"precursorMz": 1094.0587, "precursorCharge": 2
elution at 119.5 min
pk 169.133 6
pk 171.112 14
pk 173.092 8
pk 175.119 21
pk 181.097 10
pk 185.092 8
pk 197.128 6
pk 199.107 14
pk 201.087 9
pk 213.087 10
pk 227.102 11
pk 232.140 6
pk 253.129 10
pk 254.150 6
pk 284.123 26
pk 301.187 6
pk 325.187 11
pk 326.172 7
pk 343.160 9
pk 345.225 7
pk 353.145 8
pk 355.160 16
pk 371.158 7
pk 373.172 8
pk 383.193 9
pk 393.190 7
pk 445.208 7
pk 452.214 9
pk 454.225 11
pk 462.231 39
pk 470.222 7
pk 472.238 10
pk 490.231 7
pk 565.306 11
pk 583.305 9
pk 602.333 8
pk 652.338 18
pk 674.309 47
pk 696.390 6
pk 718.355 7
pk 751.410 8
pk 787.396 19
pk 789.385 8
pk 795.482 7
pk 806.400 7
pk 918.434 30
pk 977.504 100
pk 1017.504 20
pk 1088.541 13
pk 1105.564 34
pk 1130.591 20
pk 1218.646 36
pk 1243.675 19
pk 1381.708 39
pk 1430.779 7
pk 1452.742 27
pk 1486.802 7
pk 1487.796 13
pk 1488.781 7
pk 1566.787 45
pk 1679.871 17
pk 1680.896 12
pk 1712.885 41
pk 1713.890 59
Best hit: FSTTALNAYLQPEVSGYLGR, probability 0.99
PTMs: none
Error: +0.9 ppm
Explained intensity: 42%
Bond coverage: 13 of 19
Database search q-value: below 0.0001
Species: Ruegeria pomeroyi
Labelled peaks: [(175.119, "y1"), (232.140, "y2"), (326.172, "internal-PEV"), (345.225, "y3"), (355.160, "internal-QPE"), (373.172, "internal-EVSG"), (470.222, "internal-PEVSG"), (490.231, "b5-H2O"), (565.306, "y5"), (652.338, "y6"), (751.410, "y7"), (789.385, "b8-NH3"), (806.400, "b8"), (977.504, "y9"), (1088.541, "y10-NH3"), (1105.564, "y10"), (1218.646, "y11"), (1381.708, "y12"), (1452.742, "y13"), (1566.787, "y14"), (1679.871, "y15")]
Likely interfering peptide: VAETAPEGSVLLVMLPDTGER, 2+, precursor 1092.56. Ions: b2 171.112, y4 462.231, b5 472.238, y6 674.309, y7 787.396, y8 918.434, y9 1017.504, y10 1130.591, y11 1243.675, y16 1712.885

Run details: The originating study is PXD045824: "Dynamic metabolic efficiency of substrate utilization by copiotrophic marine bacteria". The study covers Alteromonas macleodii and Ruegeria pomeroyi DSS-3. Recorded for this sample: strain: DSS-3; material: cells; medium: glucose + acetate. Digestion enzyme: trypsin. Mass spectrometer used: Orbitrap Fusion.